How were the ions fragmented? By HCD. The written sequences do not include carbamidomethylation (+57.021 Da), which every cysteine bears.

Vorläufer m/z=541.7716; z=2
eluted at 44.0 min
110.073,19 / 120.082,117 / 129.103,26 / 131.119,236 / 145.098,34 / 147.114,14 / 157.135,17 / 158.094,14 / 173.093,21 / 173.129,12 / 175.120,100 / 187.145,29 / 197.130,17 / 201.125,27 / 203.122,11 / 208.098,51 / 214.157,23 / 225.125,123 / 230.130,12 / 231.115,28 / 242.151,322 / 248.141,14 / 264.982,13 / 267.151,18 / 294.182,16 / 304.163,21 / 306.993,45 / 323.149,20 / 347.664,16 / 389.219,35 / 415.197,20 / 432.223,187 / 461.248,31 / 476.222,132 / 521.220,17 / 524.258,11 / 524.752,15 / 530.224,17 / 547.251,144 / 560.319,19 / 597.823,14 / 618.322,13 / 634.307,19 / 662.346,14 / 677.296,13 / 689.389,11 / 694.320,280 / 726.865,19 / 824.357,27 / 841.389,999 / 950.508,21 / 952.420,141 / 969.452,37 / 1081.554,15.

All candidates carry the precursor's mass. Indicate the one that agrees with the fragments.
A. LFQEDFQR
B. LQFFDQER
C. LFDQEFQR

Select B (LQFFDQER).

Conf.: firm, 99%
Labelled peaks:
mz,ion
120.082,F immonium
158.094,y1-NH3
175.120,y1
214.157,a2
225.125,b2-NH3
242.151,b2
304.163,y2
347.664,y5++
389.219,b3
415.197,y3-NH3
432.223,y3
476.222,y7-H2O++
530.224,y4-NH3
547.251,y4
677.296,y5-NH3
694.320,y5
824.357,y6-NH3
841.389,y6
952.420,y7-NH3
969.452,y7